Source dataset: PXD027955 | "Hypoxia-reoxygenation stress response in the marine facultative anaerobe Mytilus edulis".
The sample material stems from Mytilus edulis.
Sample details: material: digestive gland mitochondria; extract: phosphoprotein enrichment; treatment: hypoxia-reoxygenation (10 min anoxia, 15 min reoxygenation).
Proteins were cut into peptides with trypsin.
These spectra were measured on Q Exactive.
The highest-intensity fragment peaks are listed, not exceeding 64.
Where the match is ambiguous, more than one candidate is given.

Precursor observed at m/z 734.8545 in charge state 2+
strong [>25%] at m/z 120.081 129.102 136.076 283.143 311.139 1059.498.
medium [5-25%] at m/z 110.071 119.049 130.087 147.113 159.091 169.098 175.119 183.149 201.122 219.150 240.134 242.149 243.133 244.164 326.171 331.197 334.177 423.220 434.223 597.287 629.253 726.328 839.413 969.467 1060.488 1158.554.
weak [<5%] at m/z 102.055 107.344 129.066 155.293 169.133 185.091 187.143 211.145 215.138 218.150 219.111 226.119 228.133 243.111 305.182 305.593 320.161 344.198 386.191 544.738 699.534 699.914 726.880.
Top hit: YFVGYLEYESAK (99%)
Precursor error: +1.5 ppm | Explained intensity: 66% | Order taken from the database: Y1-F2, G4-Y5
Fragment annotation: Imm-E = 102.055 | Imm-F = 120.081 | y1-H2O = 129.102 | y1-NH3 = 130.087 | Imm-Y = 136.076 | y1 = 147.113 | y2-NH3 = 201.122 | int LE-CO = 215.138 | y2 = 218.150 | int LE = 243.133 | a2 = 283.143 | y3 = 305.182 | b2 = 311.139 | int VGY = 320.161 | int GYL = 334.177 | y4 = 434.223 | y5 = 597.287 | y6 = 726.328 | y7 = 839.413 | y9 = 1059.498